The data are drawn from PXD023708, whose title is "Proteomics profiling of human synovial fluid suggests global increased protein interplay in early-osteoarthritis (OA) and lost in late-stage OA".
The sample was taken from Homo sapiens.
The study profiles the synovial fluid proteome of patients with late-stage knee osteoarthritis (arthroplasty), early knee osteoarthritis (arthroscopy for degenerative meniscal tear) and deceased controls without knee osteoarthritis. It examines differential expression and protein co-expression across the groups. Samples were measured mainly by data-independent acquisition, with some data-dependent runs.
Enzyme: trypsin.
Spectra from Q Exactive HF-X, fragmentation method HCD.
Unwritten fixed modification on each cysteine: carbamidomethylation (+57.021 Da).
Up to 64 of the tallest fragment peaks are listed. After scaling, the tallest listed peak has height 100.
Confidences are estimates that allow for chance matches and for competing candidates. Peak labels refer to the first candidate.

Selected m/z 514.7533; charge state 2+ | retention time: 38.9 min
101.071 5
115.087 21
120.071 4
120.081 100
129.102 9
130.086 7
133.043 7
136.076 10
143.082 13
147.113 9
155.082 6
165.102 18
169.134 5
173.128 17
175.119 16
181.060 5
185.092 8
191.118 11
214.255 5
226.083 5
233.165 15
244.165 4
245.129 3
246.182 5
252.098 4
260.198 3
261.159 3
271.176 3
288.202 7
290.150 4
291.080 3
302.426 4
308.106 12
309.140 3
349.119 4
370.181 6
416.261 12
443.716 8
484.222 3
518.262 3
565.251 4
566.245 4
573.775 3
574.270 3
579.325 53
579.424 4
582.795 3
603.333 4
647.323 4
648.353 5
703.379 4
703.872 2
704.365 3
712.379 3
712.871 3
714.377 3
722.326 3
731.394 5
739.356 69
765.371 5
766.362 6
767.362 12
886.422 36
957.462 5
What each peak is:
- y1 +R, 175.119
- y2 +I, 288.202
- y3 +Q, 416.261
- y4 +Y, 579.325
- y5 +C, 739.356
- y5²⁺, 370.181
- y6 +F, 886.422
- y6²⁺, 443.716
- y7 +A, 957.462
- b2 +AA, 143.082
- b3 +F, 290.150
- y2-NH3, 271.176
- y5-NH3, 722.326
- a2, 115.087
- internal FC, 308.106
- imm(Q), 101.071
- imm(F), 120.081
- imm(C(cam)), 133.043
- imm(Y), 136.076
Candidates, best first:
1. AAFCYQIR | confident
Modified residues: only the fixed ones
Elemental formula: C46H69N13O12S
Bonds covered: 7 of 7
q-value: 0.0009
Organism: Homo sapiens
Measured neutral mass: 1027.492 Da